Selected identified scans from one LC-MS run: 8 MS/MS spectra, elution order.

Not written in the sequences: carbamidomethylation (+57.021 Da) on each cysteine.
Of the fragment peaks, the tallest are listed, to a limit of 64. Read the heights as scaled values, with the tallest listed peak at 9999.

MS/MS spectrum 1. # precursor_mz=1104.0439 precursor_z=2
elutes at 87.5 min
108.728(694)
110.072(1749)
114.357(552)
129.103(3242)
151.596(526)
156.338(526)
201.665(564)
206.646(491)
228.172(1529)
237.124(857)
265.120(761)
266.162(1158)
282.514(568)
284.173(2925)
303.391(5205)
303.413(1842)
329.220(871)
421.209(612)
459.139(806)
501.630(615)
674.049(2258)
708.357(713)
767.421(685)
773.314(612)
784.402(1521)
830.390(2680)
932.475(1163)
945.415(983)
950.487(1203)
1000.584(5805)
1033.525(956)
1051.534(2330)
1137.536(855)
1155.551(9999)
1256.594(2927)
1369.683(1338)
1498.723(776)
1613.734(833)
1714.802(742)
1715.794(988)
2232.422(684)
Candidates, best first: {"VKTYTDELTPLDSACEVHK isolated at M+1": "confident"}
Modifications: only the fixed ones; Backbone bonds with an ion: 10 of 18; Protein match: NADH dehydrogenase [ubiquinone] iron-sulfur protein 3, mitochondrial (ND-30, Q9VZU4); Position in protein: 145-163
Assignments: 110.072 -> imm. H, 129.103 -> y1-18, 228.172 -> b2, 237.124 -> internal-TY-28, 265.120 -> internal-TY, 266.162 -> y2-18, 284.173 -> y2, 329.220 -> b3, 708.357 -> b6, 830.390 -> y7, 932.475 -> b8-18, 945.415 -> y8, 950.487 -> b8, 1033.525 -> b9-18, 1051.534 -> b9, 1137.536 -> y10-18, 1155.551 -> y10, 1256.594 -> y11, 1369.683 -> y12, 1498.723 -> y13, 1714.802 -> y15, 1715.794 -> y15 13C

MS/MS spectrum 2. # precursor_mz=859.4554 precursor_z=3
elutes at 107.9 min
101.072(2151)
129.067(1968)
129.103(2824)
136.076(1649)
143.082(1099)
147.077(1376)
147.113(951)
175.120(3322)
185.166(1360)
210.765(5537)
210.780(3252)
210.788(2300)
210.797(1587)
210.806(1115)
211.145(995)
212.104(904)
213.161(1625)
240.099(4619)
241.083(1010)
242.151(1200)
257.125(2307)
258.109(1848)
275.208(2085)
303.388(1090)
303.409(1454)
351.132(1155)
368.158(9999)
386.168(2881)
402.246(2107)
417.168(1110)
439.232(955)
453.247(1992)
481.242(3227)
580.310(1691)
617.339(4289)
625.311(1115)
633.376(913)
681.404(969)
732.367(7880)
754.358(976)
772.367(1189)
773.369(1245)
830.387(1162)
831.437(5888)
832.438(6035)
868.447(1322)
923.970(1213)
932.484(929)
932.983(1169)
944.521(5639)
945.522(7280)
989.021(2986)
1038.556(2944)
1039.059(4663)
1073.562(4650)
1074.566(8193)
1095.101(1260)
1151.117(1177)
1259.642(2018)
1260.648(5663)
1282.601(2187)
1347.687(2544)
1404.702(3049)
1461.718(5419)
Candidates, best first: {"EQQIVIQSSGGLSKDEIENMIKK isolated at M+2": "fairly confident"}
Modifications: none; Backbone bonds with an ion: 9 of 22; Protein match: Heat shock 70 kDa protein cognate 5 (Hsc70-5, P29845); Position in protein: 542-564
Assignments: 101.072 -> imm. Q, 129.103 -> y1-18, 147.113 -> y1, 240.099 -> b2-18, 241.083 -> b2-17, 258.109 -> b2, 275.208 -> y2, 368.158 -> b3-18, 386.168 -> b3, 481.242 -> b4-18, 580.310 -> b5-18, 633.376 -> y5, 868.447 -> y16(2+), 923.970 -> y17-17(2+), 932.484 -> y17(2+), 932.983 -> y17(2+) 13C, 989.021 -> y18(2+), 1038.556 -> y19(2+), 1039.059 -> y19(2+) 13C, 1095.101 -> y20(2+)

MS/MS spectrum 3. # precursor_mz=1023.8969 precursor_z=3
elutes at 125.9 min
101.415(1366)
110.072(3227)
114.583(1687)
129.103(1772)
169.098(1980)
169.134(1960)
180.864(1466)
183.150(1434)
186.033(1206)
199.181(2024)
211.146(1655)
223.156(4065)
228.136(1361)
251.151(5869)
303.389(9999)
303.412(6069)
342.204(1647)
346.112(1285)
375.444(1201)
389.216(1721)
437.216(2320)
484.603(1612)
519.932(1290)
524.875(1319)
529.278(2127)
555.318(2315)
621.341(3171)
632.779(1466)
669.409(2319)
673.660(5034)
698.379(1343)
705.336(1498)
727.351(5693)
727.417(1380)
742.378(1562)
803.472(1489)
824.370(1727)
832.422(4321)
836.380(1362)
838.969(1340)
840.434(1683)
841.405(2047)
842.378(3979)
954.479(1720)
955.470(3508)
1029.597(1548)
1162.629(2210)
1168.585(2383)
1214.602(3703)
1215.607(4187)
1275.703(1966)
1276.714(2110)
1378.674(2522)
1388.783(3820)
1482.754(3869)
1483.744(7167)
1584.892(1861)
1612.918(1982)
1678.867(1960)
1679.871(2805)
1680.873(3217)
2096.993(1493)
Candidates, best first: {"HIADLAGNKEIILPVPAFNVIN(+0.98)GGSHAGNK isolated at M+2": "fairly confident"}
Modifications: deamidation on N22; Backbone bonds with an ion: 12 of 29; Protein match: Enolase (Eno, P15007); Position in protein: 200-229
Assignments: 110.072 -> imm. H, 129.103 -> y1-18, 223.156 -> a2, 251.151 -> b2, 389.216 -> y4, 437.216 -> b4, 529.278 -> internal-PAFNV, 621.341 -> b6, 727.351 -> y8, 742.378 -> y15(2+), 824.370 -> y9-18, 840.434 -> y17(2+), 842.378 -> y9, 955.470 -> y10, 1162.629 -> b11, 1168.585 -> y12, 1275.703 -> b12, 1276.714 -> b12 13C, 1388.783 -> b13, 1483.744 -> y15, 1584.892 -> b15, 1679.871 -> y17, 1680.873 -> y17 13C

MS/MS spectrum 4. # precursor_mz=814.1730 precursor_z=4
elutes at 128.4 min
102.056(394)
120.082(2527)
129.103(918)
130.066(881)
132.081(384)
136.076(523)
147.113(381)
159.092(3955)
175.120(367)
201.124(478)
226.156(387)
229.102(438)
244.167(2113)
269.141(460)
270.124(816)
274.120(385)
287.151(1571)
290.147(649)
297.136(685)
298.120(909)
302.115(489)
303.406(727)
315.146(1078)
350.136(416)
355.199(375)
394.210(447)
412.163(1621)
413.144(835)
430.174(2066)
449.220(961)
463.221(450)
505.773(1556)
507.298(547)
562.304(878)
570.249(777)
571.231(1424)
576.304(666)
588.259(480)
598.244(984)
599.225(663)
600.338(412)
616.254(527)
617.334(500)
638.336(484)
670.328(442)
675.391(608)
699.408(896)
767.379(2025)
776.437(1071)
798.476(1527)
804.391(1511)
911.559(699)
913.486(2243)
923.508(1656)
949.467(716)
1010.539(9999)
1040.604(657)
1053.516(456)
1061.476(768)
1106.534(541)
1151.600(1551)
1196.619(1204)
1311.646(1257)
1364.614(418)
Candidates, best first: {"LGSDKVVVLEPEDKHYYQPMFTLIGGGMK isolated at M+2": "fairly confident"}
Modifications: none; Backbone bonds with an ion: 12 of 28; Protein match: Sulfide:quinone oxidoreductase, mitochondrial (Sqor, Q9VZF6); Position in protein: 66-94
Assignments: 102.056 -> imm. E, 120.082 -> imm. F, 129.103 -> y1-18, 136.076 -> imm. Y, 147.113 -> y1, 449.220 -> y5, 562.304 -> y6, 576.304 -> y11(2+), 600.338 -> b6, 675.391 -> y7, 699.408 -> b7, 776.437 -> y8, 798.476 -> b8, 911.559 -> b9, 923.508 -> y9, 1040.604 -> b10, 1106.534 -> y19(2+), 1151.600 -> y11

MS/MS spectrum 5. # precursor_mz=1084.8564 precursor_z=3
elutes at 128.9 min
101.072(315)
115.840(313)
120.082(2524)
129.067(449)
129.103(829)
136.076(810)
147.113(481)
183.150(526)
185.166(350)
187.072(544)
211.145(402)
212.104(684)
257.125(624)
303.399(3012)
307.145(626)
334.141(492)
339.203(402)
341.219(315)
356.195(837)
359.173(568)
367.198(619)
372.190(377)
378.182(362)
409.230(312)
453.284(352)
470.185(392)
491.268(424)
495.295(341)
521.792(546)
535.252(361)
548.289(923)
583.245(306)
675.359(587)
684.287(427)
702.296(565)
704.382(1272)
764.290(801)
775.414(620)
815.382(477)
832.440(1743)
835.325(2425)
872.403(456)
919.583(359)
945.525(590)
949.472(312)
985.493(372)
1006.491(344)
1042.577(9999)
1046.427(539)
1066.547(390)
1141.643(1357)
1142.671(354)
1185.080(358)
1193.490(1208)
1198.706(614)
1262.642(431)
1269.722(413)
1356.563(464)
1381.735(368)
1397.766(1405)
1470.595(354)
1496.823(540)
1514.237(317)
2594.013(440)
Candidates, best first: {"GGSMHMYAPNFYGGN(+0.98)GIVGAQVPLGAGVGLACK isolated at M+1": "fairly confident"}
Modifications: deamidation on N15; Backbone bonds with an ion: 21 of 32
Assignments: 101.072 -> imm. Q, 120.082 -> imm. F, 129.067 -> internal-GA, 129.103 -> y1-18, 136.076 -> imm. Y, 147.113 -> y1, 183.150 -> internal-PL-28, 211.145 -> internal-PL, 212.104 -> internal-PN, 257.125 -> internal-GAQ, 307.145 -> y2, 339.203 -> internal-PLGA, 341.219 -> internal-IVGA, 356.195 -> internal-VGAQ, 359.173 -> internal-PNF, 378.182 -> y3, 470.185 -> b5, 491.268 -> y4, 495.295 -> internal-PLGAGV, 521.792 -> y11(2+), 548.289 -> y5, 704.382 -> y7, 764.290 -> b7, 775.414 -> y8, 832.440 -> y9, 835.325 -> b8, 945.525 -> y10, 1042.577 -> y11, 1046.427 -> b10, 1141.643 -> y12, 1193.490 -> b11, 1269.722 -> y13, 1356.563 -> b12, 1397.766 -> y15, 1470.595 -> b14, 1496.823 -> y16

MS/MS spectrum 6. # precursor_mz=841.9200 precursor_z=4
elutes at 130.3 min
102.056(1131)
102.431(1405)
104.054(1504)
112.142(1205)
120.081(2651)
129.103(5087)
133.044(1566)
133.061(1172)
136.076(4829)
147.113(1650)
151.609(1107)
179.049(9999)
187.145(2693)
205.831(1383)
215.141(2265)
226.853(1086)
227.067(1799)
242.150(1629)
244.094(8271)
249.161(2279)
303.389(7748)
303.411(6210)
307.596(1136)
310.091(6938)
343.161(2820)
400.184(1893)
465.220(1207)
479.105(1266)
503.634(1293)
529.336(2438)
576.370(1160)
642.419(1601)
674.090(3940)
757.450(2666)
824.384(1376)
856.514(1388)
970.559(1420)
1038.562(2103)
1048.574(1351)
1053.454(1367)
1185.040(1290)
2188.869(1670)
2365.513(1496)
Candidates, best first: {"DQVYLASLETLDN(+0.98)GKPYSM(+15.99)SYNVDLPTAIK isolated at M+2": "fairly confident"}
Modifications: deamidation on N13 and oxidation on M19; Backbone bonds with an ion: 8 of 29
Assignments: 102.056 -> imm. E, 104.054 -> imm. M, 129.103 -> y1-18, 136.076 -> imm. Y, 147.113 -> y1, 227.067 -> b2-17, 244.094 -> b2, 343.161 -> b3, 529.336 -> y5, 642.419 -> y6, 757.450 -> y7, 856.514 -> y8, 970.559 -> y9

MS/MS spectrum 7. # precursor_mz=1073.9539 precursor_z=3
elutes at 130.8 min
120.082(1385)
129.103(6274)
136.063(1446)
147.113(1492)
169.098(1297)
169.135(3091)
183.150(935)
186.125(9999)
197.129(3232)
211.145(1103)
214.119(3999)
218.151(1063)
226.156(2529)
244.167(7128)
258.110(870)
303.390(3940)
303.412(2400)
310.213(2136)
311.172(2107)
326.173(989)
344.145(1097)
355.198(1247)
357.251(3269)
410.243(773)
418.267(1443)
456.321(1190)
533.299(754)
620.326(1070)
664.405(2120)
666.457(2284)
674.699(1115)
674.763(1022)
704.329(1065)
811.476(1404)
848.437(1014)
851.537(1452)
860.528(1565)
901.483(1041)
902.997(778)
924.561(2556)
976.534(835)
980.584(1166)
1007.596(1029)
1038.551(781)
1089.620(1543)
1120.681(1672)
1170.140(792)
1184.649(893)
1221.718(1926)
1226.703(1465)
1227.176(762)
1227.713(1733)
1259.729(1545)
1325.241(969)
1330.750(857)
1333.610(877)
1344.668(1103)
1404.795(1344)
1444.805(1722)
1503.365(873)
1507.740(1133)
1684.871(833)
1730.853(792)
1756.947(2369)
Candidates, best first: {"NVPVPKEPLVFLKPTSSYLQEGQPIVLPK isolated at M+2": "confident"}
Modifications: none; Backbone bonds with an ion: 14 of 28
Assignments: 120.082 -> imm. F, 129.103 -> y1-18, 147.113 -> y1, 186.125 -> a2, 214.119 -> b2, 226.156 -> y2-18, 244.167 -> y2, 310.213 -> internal-PLV, 311.172 -> b3, 355.198 -> internal-PKE, 357.251 -> y3, 410.243 -> b4, 456.321 -> y4, 664.405 -> internal-PKEPLV, 666.457 -> y6, 851.537 -> y8, 980.584 -> y9, 1221.718 -> y11, 1227.713 -> y22(2+), 1325.241 -> b24(2+), 1404.795 -> y25(2+), 1756.947 -> y16

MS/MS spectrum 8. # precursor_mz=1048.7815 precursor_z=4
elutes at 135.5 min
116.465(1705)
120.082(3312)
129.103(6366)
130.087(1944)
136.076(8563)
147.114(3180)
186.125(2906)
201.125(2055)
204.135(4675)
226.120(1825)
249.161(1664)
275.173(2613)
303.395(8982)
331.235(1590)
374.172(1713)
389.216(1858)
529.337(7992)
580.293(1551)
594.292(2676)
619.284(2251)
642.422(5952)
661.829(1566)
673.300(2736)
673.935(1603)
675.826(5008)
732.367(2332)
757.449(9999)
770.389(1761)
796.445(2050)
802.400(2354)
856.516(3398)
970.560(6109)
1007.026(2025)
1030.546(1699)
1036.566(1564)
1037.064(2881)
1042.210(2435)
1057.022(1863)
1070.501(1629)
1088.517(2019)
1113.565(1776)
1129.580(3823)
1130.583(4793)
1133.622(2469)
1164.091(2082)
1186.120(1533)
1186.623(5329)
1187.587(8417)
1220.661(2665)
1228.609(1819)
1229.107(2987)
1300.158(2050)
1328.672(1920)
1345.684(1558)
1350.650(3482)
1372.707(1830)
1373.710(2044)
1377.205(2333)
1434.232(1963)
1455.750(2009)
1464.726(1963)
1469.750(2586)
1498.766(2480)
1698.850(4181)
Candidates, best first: {"LADLM(+15.99)ERDQVYLASLETLDNGKPYSMSYNVDLPTAIK isolated at M+2": "confident"}
Modifications: oxidation on M5; Backbone bonds with an ion: 19 of 36
Assignments: 129.103 -> y1-18, 130.087 -> y1-17, 136.076 -> imm. Y, 147.114 -> y1, 186.125 -> internal-GK, 201.125 -> internal-SL, 331.235 -> y3, 529.337 -> y5, 594.292 -> b10(2+), 642.422 -> y6, 675.826 -> b11(2+), 732.367 -> b12(2+), 757.449 -> y7, 802.400 -> b14-18(2+), 856.516 -> y8, 970.560 -> y9, 1057.022 -> y19(2+), 1070.501 -> b9-18, 1088.517 -> b9, 1113.565 -> y20(2+), 1133.622 -> y10, 1164.091 -> y21(2+), 1187.587 -> b10, 1220.661 -> y11, 1228.609 -> y22(2+), 1229.107 -> y22(2+) 13C, 1328.672 -> y24(2+), 1350.650 -> b11, 1698.850 -> y15

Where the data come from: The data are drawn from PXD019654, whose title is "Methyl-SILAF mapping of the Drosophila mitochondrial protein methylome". The sample was prepared from Drosophila melanogaster. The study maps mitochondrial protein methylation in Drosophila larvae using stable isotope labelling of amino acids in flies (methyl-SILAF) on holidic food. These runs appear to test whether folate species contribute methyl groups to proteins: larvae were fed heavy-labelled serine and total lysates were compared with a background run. The digest was prepared with trypsin. The data were collected using HCD fragmentation.